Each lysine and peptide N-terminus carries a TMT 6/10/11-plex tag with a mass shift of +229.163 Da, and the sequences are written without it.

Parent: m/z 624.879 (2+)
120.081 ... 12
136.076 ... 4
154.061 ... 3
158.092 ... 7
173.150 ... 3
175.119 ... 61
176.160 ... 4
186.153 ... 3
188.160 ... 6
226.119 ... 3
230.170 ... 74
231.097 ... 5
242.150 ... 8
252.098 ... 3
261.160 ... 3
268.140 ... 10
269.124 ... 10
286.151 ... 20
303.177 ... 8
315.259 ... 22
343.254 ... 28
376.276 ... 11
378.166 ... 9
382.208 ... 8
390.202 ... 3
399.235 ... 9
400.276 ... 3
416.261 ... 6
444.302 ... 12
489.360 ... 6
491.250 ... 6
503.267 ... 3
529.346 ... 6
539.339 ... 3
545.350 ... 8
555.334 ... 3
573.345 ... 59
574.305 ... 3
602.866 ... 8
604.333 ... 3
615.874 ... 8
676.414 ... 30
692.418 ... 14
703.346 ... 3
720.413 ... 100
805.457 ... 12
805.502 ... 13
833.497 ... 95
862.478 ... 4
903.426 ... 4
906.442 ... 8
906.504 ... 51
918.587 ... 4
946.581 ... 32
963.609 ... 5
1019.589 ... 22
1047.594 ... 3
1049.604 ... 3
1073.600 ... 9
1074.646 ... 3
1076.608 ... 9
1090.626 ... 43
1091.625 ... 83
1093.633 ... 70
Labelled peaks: y1 at 175.119, y2 at 303.177, y3 at 416.261, y4 at 529.346, y5 at 676.414, y6 at 805.457, y7 at 906.504, b1 at 343.254, b2 at 444.302, b3 at 573.345, b4 at 720.413, b5 at 833.497, b6 at 946.581, b7 at 1074.646, y1-NH3 at 158.092, y2-NH3 at 286.151, y3-NH3 at 399.235, b3-H2O at 555.334, a1 at 315.259, a3 at 545.350, a4 at 692.418, a5 at 805.502, a6 at 918.587, precursor-H2O^2 at 615.874, int. TE at 231.097, int. LQ at 242.150, int. FL at 261.160, int. TEF at 378.166, int. EFL at 390.202, int. TEFL at 491.250, imm. F at 120.081, intact tag at 230.170
Candidate peptides:
1. LTEFLLQR, probability 99%
Monoisotopic mass: 1247.7441 Da; Intensity explained: 67%; Bond coverage: 7 of 7; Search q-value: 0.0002; Protein's organism: Drosophila melanogaster; Observed mass: 1247.743 Da

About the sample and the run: Biological source: Drosophila melanogaster. Recorded for this sample: run type: fraction series; strain: w1118; material: thorax (skeletal muscle), male; mixed conditions: age 1 week and 8 weeks; fraction: 12. Proteolytic enzyme: trypsin. The mass spectrometer used was Orbitrap Fusion, with HCD as the fragmentation method.